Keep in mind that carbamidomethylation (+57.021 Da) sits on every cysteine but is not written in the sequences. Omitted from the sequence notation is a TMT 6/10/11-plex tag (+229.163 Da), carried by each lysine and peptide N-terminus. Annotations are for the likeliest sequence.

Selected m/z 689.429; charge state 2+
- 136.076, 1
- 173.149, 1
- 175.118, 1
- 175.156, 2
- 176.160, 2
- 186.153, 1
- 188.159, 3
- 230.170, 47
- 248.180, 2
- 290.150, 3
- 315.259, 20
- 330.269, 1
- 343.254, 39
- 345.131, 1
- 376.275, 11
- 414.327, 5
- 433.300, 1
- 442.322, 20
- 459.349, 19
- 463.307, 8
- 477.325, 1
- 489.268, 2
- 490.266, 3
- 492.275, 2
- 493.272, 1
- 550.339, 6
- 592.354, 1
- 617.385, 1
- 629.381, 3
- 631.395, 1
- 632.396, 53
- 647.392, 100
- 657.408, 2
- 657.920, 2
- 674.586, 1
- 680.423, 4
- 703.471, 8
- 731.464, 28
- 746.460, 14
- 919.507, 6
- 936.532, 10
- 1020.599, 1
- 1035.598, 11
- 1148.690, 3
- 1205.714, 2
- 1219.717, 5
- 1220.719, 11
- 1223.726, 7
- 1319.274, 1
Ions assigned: 376.275 y1, 463.307 y2, 550.339 y3, 647.392 y4, 746.460 y5, 936.532 y6, 1035.598 y7, 343.254 b1, 442.322 b2, 632.396 b3, 731.464 b4, 629.381 y4-H2O, 919.507 y6-NH3, 315.259 a1, 414.327 a2, 703.471 a4, 680.423 parent-H2O^2+, 290.150 int VW(kyn), 230.170 whole tag
Call: LVW(kyn)VPSSK (good, 90%)
Chemical formula: C59[13C]8H110N12[15N]2O16
Share of listed intensity explained: 83%
Bonds covered: 7 of 7
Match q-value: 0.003
Observed mass: 1376.843 Da

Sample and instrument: Species listed for the study: Homo sapiens and Mus musculus. Sample details: method: TMT isobaric labelling, high pH reversed-phase fractionation, nanoLC-MS/MS DDA; fraction: fraction 7. Cleavage enzyme: trypsin. Which fragmentation method? HCD.